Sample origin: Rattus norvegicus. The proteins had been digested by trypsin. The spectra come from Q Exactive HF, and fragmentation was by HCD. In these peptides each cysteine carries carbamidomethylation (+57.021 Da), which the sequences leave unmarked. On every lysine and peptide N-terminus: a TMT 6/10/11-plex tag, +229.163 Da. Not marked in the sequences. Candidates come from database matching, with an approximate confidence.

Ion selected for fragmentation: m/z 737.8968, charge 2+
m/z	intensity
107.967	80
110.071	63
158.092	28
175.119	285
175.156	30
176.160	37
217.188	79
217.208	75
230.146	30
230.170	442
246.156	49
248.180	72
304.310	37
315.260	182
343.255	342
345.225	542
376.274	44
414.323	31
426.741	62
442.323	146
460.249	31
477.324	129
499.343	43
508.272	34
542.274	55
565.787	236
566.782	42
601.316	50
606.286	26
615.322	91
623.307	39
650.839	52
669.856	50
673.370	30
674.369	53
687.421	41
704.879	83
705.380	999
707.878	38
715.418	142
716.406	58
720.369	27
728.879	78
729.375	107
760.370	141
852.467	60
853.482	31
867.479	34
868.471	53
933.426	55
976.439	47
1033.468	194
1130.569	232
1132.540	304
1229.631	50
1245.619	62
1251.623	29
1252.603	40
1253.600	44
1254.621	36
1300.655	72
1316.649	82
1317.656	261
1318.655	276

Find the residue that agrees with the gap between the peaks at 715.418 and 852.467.
Peak-to-peak difference 137.049; matches histidine (H), residue mass 137.059.

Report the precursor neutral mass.
M = (m/z − 1.00728) × 2 = 1473.779 Da.

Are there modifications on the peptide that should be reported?
No modification to report.

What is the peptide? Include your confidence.
IVGSEHYDVAR
Match probability: 99%
Not ruled out: nothing close

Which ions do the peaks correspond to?
110.071 = imm H, 158.092 = y1-NH3, 175.119 = y1, 230.170 = cleaved tag, 246.156 = y2, 315.260 = a1, 343.255 = b1, 345.225 = y3, 414.323 = a2, 426.741 = b6(2+), 442.323 = b2, 460.249 = y4, 499.343 = b3, 508.272 = b7(2+), 565.787 = b8(2+), 566.782 = y10(2+), 606.286 = y5-NH3, 615.322 = b9(2+), 623.307 = y5, 650.839 = b10(2+), 687.421 = a5, 715.418 = b5, 728.879 = prec-H2O(2+), 729.375 = prec-NH3(2+), 760.370 = y6, 852.467 = b6, 976.439 = y8, 1033.468 = y9, 1130.569 = b8, 1132.540 = y10, 1229.631 = b9, 1300.655 = b10

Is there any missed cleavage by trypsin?
The peptide contains none.